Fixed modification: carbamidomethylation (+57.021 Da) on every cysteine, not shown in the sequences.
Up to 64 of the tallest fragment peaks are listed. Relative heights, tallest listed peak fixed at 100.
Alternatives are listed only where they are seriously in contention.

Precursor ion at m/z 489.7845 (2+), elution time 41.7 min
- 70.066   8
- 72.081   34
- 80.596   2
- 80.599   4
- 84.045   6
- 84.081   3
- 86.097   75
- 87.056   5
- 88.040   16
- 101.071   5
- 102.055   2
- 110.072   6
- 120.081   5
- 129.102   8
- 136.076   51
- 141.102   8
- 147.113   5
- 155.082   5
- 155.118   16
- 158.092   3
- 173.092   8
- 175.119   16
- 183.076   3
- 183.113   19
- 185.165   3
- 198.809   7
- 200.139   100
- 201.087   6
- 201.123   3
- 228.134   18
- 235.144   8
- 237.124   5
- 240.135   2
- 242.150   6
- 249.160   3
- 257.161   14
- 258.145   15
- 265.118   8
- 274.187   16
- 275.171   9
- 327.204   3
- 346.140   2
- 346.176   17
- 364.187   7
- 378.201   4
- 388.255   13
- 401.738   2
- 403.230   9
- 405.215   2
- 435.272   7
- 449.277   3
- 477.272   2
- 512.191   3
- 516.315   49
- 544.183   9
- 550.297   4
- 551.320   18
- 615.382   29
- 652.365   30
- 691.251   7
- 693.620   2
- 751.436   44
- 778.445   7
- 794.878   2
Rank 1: NIVTYLQK, probability 99%
Mods: none
Monoisotopic mass: 977.5546 Da
Error: -0.1 ppm
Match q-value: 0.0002
Observed mass: 977.554 Da
What each peak is:
- 72.081: imm V
- 84.045: imm Q-NH3
- 84.081: imm K-NH3
- 86.097: imm L/I
- 87.056: a1
- 101.071: imm Q
- 129.102: y1-H2O
- 136.076: imm Y
- 147.113: y1
- 183.113: internal-VT-H2O
- 200.139: a2
- 201.123: internal-VT
- 228.134: b2
- 237.124: internal-TY-CO
- 242.150: internal-LQ
- 257.161: y2-H2O
- 258.145: y2-NH3
- 265.118: internal-TY
- 275.171: y2
- 327.204: b3
- 346.176: internal-VTY-H2O
- 364.187: internal-VTY
- 378.201: internal-TYL
- 388.255: y3
- 405.215: internal-YLQ
- 477.272: internal-IVTY
- 551.320: y4
- 652.365: y5
- 751.436: y6
Likely also present: EAYVLEVR, charge 2, m/z 489.77; its peaks: y1 175.119, b2 201.087, y2 274.187, y3 403.230, y4 516.315, y5 615.382, y6 778.445

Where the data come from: Organism(s): Schistosoma mansoni. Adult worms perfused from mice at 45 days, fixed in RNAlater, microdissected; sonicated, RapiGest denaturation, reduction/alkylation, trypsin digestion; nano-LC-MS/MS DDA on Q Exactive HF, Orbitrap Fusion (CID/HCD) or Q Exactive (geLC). Proteolysis: trypsin.